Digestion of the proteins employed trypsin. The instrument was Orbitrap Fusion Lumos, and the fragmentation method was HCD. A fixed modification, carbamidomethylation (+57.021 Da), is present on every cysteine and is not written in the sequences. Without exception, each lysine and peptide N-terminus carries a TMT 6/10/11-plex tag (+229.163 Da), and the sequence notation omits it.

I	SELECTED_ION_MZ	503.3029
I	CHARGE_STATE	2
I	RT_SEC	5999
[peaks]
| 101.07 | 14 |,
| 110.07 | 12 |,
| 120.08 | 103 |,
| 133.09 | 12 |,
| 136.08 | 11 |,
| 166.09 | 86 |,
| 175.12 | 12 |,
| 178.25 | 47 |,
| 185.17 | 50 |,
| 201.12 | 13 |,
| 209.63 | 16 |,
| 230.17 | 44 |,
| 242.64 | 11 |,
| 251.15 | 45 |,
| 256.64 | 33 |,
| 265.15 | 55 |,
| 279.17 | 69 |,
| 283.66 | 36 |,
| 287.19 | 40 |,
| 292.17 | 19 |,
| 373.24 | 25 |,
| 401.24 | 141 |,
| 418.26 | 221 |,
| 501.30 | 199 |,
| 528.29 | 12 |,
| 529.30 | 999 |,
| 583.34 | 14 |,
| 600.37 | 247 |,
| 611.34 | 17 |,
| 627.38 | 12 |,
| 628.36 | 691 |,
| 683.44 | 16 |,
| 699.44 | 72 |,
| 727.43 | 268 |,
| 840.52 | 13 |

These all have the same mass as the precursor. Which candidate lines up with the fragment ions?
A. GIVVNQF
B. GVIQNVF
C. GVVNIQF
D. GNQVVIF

D

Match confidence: very strong, 99%
Annotated peaks:
101.07,Imm-Q
120.08,Imm-F
166.09,y(1)
230.17,intact tag
279.17,y(2)
287.19,b(1)
373.24,a(2)
401.24,b(2)
501.30,a(3)
529.30,b(3)
600.37,a(4)
611.34,b(4)-NH3
628.36,b(4)
699.44,a(5)
727.43,b(5)
840.52,b(6)